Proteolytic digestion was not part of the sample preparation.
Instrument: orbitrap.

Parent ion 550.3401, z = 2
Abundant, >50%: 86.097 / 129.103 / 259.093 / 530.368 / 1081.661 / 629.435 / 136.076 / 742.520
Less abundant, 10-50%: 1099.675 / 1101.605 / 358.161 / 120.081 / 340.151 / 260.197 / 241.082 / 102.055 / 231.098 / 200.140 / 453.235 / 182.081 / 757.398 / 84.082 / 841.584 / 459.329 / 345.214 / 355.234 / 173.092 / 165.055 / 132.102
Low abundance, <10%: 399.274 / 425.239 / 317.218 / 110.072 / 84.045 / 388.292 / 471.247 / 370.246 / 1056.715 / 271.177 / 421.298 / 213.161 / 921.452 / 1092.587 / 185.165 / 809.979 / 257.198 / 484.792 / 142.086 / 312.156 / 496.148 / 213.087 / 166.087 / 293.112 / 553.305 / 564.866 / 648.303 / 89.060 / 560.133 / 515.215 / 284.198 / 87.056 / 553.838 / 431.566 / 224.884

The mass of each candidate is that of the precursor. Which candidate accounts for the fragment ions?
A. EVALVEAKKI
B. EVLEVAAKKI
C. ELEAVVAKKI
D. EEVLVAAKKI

The peptide is EEVLVAAKKI (D).

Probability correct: 99%
Peak labels:
m/z 84.05: immonium E-18
m/z 84.08: immonium K-17
m/z 86.10: immonium L/I
m/z 102.06: a1
m/z 132.10: y1
m/z 185.17: int(VL-28)
m/z 200.14: int(AK)
m/z 213.16: int(VL)
m/z 231.10: a2
m/z 241.08: b2-18
m/z 257.20: int(KK)
m/z 259.09: b2
m/z 260.20: y2
m/z 271.18: int(AAK)
m/z 284.20: int(LVA)
m/z 340.15: b3-18
m/z 355.23: int(LVAA)
m/z 358.16: b3
m/z 370.25: int(VAAK)
m/z 388.29: y3
m/z 399.27: int(AAKK)
m/z 421.30: y8^2+
m/z 453.24: b4-18
m/z 459.33: y4
m/z 471.25: b4
m/z 484.79: b9^2+
m/z 530.37: y5
m/z 629.44: y6
m/z 742.52: y7
m/z 841.58: y8
m/z 1099.68: parent